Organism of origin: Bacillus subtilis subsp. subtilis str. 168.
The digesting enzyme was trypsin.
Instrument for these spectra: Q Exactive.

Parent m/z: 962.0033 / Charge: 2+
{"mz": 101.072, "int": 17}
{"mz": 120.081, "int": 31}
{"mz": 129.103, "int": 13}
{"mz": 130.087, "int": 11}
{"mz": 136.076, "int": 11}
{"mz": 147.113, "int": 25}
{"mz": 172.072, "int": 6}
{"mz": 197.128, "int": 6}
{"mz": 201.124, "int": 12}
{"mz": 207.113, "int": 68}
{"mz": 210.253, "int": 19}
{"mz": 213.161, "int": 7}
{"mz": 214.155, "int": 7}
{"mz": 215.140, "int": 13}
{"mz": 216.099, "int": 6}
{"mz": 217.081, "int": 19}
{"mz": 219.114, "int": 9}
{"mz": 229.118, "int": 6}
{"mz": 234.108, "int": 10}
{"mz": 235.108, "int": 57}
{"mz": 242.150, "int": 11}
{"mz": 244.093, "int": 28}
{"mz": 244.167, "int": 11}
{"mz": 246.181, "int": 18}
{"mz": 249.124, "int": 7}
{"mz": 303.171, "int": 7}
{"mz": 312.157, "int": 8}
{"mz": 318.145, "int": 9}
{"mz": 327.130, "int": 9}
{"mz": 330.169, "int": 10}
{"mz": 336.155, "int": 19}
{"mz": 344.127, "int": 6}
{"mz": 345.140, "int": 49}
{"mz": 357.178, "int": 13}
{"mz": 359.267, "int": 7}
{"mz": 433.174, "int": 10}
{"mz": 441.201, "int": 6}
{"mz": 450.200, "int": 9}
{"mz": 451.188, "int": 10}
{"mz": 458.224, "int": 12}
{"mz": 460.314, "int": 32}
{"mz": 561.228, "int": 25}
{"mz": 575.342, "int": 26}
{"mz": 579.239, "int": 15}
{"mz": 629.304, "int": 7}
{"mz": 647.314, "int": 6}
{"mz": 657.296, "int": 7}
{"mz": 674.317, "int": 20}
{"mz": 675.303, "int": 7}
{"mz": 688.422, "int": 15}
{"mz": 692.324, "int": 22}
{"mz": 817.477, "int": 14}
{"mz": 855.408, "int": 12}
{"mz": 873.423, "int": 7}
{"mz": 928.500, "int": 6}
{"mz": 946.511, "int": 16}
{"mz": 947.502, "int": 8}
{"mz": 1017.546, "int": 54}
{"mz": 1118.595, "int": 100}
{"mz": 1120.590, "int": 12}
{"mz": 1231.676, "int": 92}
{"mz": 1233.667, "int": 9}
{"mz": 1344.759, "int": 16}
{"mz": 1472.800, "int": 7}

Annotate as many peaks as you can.
* 147.113 = y1 +K
* 246.181 = y2 +V
* 359.267 = y3 +L
* 460.314 = y4 +T
* 575.342 = y5 +D
* 688.422 = y6 +I
* 817.477 = y7 +E
* 946.511 = y8 +E
* 1017.546 = y9 +A
* 1118.595 = y10 +T
* 1231.676 = y11 +L
* 1344.759 = y12 +L
* 235.108 = b2 +SF
* 336.155 = b3 +T
* 451.188 = b4 +D
* 579.239 = b5 +Q
* 692.324 = b6 +L
* 129.103 = y1-H2O
* 130.087 = y1-NH3
* 928.500 = y8-H2O
* 318.145 = b3-H2O
* 433.174 = b4-H2O
* 561.228 = b5-H2O
* 674.317 = b6-H2O
* 675.303 = b6-NH3
* 207.113 = a2
* 197.128 = int LT-H2O
* 201.124 = int ID-CO
* 213.161 = int LV
* 214.155 = int QL-CO
* 215.140 = int LT
* 216.099 = int DQ-CO
* 217.081 = int TD
* 229.118 = int ID
* 242.150 = int QL
* 244.093 = int DQ
* 249.124 = int FT
* 312.157 = int IDT-H2O
* 327.130 = int TDQ-H2O
* 330.169 = int IDT
* 345.140 = int TDQ
* 357.178 = int DQL
* 458.224 = int TDQL
* 101.072 = immonium Q
* 120.081 = immonium F

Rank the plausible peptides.
SFTDQLLTAEEIDTLVK
Conf.: near certain, 99%

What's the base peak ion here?
Ion y10 is the peak at m/z 1118.595: the last 10 residues (TAEEIDTLVK), charge 1+.

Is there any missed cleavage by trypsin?
No missed sites.

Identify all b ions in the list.
b2, b3, b4, b5 and b6.